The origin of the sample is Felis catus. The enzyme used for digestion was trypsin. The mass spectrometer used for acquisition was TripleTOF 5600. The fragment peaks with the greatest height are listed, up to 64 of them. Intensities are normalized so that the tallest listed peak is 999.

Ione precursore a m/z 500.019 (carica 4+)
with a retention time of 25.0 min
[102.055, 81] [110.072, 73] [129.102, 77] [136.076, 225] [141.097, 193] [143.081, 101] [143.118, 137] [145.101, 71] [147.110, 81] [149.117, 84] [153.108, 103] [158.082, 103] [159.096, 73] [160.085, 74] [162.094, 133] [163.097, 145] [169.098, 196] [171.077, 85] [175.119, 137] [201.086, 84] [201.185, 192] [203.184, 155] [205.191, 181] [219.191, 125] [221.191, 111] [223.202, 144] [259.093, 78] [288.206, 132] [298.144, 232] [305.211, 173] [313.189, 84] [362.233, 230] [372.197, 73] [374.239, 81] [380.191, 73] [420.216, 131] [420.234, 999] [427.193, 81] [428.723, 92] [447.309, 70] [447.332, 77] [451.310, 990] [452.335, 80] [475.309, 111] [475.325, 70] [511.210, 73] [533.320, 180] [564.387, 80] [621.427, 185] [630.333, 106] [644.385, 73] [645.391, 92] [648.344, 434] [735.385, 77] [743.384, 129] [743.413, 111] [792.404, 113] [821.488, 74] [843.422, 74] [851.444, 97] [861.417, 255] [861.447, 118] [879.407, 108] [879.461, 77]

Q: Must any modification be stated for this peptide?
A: Yes, the peptide is modified: an iTRAQ 8-plex tag on the N-terminus and an iTRAQ 8-plex tag on K14.

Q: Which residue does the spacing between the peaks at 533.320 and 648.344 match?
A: It works out to 115.024, which fits aspartate (D) (residue mass 115.027).

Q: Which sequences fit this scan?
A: [iTRAQ8plex]-DIDSGSPAEEAGLK[iTRAQ8plex] 99%

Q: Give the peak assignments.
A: 451.310 -> y(1) | 564.387 -> y(2) | 621.427 -> y(3) | 821.488 -> y(5) | 420.234 -> b(1) | 533.320 -> b(2) | 648.344 -> b(3) | 735.385 -> b(4) | 792.404 -> b(5) | 630.333 -> b(3)-H2O | 861.417 -> b(6)-H2O | 102.055 -> imm E | 305.211 -> whole tag

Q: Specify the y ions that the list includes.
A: y1, y2, y3 and y5.

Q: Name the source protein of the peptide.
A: PDZ domain-containing protein (PDZK1, A0ABI7ZKX1), residues 345 to 358.